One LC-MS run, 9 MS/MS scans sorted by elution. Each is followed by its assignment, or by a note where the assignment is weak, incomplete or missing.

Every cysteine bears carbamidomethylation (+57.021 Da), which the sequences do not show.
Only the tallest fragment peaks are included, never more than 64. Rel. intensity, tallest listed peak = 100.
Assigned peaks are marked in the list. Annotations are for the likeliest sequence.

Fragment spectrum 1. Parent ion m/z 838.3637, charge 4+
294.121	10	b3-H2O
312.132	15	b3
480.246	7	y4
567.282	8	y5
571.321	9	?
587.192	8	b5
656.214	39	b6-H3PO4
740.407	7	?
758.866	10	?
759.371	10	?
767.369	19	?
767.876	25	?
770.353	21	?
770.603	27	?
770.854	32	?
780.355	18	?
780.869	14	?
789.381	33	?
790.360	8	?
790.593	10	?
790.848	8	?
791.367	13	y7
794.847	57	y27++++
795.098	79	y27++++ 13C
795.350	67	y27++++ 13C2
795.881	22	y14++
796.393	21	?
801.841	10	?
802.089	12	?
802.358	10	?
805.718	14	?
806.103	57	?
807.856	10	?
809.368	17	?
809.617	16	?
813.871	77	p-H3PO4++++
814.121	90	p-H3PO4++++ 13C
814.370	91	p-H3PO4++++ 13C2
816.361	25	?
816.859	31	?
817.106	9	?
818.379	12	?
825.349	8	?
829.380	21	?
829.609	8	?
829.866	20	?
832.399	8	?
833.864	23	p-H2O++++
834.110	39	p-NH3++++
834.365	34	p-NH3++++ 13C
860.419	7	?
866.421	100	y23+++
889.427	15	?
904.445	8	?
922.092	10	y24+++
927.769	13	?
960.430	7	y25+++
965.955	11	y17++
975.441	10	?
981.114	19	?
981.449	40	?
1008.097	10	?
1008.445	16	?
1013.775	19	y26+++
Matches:
  SSHCDS(+79.97)PPRSQTPQDTNRAEIDSHSFGEK - 80%
  SSHCDSPPRSQT(+79.97)PQDTNRAEIDSHSFGEK - 5%
Localization is not certain.

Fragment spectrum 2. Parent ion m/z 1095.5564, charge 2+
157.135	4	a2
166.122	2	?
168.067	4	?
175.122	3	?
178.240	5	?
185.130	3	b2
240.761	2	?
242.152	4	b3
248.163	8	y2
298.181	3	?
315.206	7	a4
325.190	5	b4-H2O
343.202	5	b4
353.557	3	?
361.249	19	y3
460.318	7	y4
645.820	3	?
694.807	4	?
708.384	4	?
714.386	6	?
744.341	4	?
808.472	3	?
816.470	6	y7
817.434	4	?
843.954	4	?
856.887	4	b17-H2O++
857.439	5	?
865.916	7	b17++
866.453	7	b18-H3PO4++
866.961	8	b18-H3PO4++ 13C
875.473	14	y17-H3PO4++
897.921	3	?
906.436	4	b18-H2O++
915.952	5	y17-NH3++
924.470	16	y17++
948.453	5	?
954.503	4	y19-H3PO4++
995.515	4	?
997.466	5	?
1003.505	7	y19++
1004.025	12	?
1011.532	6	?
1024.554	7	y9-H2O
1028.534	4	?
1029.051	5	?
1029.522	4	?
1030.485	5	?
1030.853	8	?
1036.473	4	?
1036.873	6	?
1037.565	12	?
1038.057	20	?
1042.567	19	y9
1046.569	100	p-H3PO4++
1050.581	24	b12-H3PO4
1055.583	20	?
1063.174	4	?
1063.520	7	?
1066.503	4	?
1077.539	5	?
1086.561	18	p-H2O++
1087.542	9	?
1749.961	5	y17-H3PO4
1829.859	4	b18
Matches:
  IAGTPGTGGRLS(+79.97)PENNQVLTK - 85%
Formula: C89H153N28O34P
Bond coverage: 8 of 20

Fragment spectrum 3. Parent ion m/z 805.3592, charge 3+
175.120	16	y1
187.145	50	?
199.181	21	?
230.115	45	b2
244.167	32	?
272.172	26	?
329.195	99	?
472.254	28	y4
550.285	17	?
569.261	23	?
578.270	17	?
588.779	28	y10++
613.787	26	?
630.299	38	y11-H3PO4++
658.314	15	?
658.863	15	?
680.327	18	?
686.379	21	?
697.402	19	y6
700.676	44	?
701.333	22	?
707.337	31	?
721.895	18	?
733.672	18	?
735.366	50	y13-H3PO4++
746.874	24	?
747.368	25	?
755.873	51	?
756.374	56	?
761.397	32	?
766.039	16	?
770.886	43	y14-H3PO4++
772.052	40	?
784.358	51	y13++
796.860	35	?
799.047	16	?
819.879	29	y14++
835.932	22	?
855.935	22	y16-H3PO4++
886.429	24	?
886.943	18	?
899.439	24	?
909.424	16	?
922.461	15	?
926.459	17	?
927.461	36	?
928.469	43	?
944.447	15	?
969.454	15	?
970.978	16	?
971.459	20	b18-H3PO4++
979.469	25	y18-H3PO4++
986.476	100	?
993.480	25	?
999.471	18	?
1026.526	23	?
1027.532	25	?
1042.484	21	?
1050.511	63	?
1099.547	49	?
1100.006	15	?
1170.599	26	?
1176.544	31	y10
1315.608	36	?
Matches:
  TQESCGIAPLT(+79.97)PSQS(+79.97)PKPEAR - 80%
  TQESCGIAPLT(+79.97)PS(+79.97)QSPKPEAR - 15%
Localization is not certain.

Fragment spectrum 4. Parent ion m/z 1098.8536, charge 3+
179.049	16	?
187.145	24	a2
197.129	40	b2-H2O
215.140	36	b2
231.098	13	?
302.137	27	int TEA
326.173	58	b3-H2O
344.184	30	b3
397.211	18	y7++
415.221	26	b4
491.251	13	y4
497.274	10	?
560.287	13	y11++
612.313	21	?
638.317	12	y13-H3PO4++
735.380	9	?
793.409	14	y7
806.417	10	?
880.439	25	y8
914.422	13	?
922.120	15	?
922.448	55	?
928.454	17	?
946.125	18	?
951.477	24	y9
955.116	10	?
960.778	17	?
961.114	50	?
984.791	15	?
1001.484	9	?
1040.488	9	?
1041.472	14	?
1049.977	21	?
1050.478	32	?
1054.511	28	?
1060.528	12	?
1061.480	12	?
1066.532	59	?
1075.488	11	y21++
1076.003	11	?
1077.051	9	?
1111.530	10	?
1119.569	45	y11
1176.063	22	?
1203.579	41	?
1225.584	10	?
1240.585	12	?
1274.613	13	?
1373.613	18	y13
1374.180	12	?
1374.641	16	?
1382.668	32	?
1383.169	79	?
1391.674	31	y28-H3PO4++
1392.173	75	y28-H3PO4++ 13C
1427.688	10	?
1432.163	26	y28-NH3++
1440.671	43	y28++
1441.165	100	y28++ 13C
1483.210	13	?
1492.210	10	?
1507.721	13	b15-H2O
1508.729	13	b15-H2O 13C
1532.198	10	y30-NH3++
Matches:
  LTEAPSCSVSISHVGPIADSS(+79.97)PAASSSKSQEK - 75%
  LTEAPSCSVSISHVGPIADS(+79.97)SPAASSSKSQEK - 10%
Localization is not certain.

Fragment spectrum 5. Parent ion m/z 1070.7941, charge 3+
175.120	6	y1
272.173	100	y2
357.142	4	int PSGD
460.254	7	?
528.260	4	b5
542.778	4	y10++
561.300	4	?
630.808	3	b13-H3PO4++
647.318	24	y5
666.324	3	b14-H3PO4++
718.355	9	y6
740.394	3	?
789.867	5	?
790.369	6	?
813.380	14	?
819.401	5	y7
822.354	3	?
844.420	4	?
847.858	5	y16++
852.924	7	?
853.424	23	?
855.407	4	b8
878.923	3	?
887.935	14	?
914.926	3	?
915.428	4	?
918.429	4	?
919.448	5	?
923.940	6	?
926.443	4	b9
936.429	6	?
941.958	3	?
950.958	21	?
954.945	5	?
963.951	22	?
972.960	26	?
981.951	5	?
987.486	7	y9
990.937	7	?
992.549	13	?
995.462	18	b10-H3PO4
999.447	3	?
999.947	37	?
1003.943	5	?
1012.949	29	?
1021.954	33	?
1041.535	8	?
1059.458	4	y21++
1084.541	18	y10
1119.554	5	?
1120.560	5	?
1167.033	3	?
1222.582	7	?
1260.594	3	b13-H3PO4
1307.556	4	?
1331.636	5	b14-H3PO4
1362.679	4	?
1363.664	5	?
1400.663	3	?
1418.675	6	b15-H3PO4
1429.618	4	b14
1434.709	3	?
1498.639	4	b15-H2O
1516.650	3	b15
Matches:
  AAKPCPTEAS(+79.97)PPAASPSGDSS(+79.97)PPATAPYDPR - 60%
  AAKPCPTEAS(+79.97)PPAASPSGDS(+79.97)SPPATAPYDPR - 20%
  AAKPCPTEAS(+79.97)PPAASPS(+79.97)GDSSPPATAPYDPR - 10%
Localization is not certain.

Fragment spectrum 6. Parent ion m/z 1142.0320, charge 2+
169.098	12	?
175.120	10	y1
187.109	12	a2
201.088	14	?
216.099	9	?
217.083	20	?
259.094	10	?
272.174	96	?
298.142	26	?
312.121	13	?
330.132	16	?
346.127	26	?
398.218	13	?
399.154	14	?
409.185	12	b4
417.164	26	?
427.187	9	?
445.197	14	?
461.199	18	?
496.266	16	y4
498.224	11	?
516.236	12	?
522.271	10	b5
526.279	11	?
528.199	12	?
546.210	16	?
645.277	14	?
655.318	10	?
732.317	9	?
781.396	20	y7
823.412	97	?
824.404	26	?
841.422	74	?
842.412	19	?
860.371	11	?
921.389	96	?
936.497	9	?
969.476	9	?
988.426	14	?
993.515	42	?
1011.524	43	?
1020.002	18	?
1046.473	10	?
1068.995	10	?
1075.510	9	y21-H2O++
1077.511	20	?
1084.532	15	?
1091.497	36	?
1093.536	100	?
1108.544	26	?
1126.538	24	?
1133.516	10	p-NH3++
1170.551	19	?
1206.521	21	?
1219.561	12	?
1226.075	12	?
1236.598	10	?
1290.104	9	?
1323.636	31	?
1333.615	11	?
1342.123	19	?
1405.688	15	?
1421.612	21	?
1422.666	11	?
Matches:
  DVGHLEEGASGGLLS(+79.97)PSTPHSR - 55%

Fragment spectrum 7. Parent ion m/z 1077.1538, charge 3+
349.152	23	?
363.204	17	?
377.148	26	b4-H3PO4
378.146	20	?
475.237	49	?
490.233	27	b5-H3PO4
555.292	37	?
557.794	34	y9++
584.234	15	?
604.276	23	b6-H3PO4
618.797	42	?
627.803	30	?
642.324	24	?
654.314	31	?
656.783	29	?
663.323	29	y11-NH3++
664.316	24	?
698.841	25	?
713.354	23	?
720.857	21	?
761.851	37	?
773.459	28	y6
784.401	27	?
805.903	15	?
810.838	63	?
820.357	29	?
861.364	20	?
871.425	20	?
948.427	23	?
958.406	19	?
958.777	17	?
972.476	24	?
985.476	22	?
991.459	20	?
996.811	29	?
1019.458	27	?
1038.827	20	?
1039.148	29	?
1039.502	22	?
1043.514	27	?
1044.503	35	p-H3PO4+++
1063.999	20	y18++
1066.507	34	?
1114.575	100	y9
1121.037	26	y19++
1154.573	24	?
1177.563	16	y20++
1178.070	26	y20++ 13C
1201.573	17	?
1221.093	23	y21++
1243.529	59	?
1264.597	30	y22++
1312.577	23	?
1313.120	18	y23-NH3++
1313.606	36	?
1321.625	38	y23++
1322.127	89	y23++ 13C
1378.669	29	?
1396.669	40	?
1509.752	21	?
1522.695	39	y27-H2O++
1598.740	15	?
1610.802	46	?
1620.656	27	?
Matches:
  S(+79.97)GSYLNSSINSAWSEHSLDPEDIRDELK - 55%
  SGS(+79.97)YLNSSINSAWSEHSLDPEDIRDELK - 35%
Localization is not certain.

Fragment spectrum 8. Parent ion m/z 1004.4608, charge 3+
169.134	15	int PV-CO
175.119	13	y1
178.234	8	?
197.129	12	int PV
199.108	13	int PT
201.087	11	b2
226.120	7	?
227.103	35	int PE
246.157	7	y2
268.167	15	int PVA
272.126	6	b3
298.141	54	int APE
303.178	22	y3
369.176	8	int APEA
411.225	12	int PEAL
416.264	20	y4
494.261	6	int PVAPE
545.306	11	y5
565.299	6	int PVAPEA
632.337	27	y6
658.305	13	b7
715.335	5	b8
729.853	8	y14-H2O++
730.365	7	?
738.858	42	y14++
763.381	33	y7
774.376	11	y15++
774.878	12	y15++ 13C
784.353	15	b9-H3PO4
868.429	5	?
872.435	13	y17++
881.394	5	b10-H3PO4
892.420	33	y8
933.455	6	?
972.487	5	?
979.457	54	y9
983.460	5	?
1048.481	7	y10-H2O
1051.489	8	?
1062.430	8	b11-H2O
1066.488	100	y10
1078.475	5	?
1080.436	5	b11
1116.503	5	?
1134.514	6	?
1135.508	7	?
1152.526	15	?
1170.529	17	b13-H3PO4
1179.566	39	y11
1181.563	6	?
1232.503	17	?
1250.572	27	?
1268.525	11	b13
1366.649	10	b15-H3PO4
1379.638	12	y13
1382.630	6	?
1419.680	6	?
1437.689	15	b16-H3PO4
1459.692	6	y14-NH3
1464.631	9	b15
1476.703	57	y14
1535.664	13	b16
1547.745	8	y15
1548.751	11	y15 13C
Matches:
  AEAESGLGS(+79.97)PTSTPVAPEALSSEMSELGAR - 85%
  AEAESGLGSPTS(+79.97)TPVAPEALSSEMSELGAR - 5%
  AEAESGLGSPTST(+79.97)PVAPEALSSEMSELGAR - 5%
Localization is not certain.
Formula: C121H200N33O52PS
Bond coverage: 20 of 29

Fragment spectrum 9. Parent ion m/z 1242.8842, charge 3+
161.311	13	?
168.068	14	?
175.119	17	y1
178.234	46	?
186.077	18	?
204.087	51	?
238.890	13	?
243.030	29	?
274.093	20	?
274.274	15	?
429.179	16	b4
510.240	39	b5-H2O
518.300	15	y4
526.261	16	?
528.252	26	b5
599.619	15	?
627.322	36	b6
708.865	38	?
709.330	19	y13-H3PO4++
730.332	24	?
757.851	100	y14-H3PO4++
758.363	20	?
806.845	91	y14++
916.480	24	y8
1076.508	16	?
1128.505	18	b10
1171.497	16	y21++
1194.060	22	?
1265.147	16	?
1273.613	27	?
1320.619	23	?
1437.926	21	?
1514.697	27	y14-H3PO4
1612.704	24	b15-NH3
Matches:
  (-17.03)-QVMSVVQDEESGLPFEAGVEPPS(+79.97)PAS(+79.97)PDSVTELR - 90%
Formula: C154H242N38O63P2S
Bond coverage: 9 of 33

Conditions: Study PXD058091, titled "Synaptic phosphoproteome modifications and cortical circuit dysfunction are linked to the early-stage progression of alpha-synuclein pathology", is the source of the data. Species: Mus musculus. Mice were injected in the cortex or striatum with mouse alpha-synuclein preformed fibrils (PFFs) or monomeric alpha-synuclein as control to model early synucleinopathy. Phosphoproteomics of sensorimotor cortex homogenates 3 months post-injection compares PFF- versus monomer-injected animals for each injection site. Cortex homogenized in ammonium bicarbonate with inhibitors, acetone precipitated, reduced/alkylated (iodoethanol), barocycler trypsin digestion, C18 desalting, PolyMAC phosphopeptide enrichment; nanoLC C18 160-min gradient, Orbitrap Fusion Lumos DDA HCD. Sample conditions: strain: C57; material: sensorimotor cortex homogenate; treatment: alpha-synuclein preformed fibrils; time: 3 months post-injection; extract: phosphopeptide enrichment (PolyMAC). The digest was prepared with trypsin. Fragmentation was carried out by HCD, with Orbitrap Fusion Lumos as the instrument.